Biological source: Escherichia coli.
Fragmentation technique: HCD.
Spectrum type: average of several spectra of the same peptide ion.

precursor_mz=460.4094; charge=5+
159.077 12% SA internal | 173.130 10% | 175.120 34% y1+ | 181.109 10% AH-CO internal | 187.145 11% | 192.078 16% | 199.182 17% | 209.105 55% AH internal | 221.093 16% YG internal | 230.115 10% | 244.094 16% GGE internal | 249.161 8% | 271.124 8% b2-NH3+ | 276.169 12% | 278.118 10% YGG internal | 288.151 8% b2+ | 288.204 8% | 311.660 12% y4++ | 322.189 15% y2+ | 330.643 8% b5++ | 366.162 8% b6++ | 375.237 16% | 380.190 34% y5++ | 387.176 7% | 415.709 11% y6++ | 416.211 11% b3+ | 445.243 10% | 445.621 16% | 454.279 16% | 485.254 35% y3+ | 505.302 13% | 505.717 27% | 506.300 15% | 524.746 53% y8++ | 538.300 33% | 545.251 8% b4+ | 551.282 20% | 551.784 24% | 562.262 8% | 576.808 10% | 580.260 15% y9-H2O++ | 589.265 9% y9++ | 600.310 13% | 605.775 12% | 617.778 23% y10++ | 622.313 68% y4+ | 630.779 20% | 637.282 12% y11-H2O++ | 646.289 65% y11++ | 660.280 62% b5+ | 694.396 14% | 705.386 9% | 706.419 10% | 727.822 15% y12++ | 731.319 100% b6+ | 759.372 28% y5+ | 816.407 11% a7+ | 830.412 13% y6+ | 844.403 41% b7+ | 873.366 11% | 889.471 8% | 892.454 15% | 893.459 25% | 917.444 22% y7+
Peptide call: MRQEDAIYGGEMSAHHYFR
How sure: confident
Molecular formula: C99H144N30O30S2; Monoisotopic mass: 2297.0106 Da; Bond coverage: 17 of 18; Order not shown by the fragments: M1-R2